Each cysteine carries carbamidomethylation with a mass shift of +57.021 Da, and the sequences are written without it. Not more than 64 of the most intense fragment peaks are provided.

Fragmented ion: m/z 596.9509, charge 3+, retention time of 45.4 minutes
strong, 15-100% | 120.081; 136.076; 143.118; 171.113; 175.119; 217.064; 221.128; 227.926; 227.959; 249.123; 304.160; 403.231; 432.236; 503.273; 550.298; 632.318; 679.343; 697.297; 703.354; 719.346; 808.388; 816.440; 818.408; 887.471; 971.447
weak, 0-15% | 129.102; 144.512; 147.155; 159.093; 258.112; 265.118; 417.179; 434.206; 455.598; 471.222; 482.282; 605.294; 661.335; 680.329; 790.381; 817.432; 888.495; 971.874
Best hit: TFVQENVYEEFVER (90%)
Modified residues: none; Formula: C81H117N19O27; Calculated mass: 1787.8366 Da; Precursor error: -3.2 ppm; Backbone bonds with an ion: 10 of 13; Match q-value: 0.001; Protein match: aldehyde dehydrogenase (NAD(+)) (Aldh2, G5AKU7); Location: 329-342; Measured neutral mass: 1787.831 Da; Order taken from the database: T1-F2, V3-E5
Labelled peaks: 175.119 = y1; 304.160 = y2; 403.231 = y3; 550.298 = y4; 679.343 = y5; 808.388 = y6; 971.447 = y7; 249.123 = b2; 605.294 = b5; 719.346 = b6; 818.408 = b7; 661.335 = y5-H2O; 790.381 = y6-H2O; 221.128 = a2; 471.222 = internal-VQEN; 120.081 = Imm-F; 136.076 = Imm-Y

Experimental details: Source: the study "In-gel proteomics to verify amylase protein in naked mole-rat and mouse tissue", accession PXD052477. The study covers Mus musculus and Heterocephalus glaber. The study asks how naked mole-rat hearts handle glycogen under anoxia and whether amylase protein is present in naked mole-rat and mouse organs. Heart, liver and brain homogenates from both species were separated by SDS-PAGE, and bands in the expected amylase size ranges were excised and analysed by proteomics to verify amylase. The sample: extract: in-gel tryptic digest. The proteins were cleaved with trypsin. These are HCD spectra acquired on Orbitrap Exploris 480.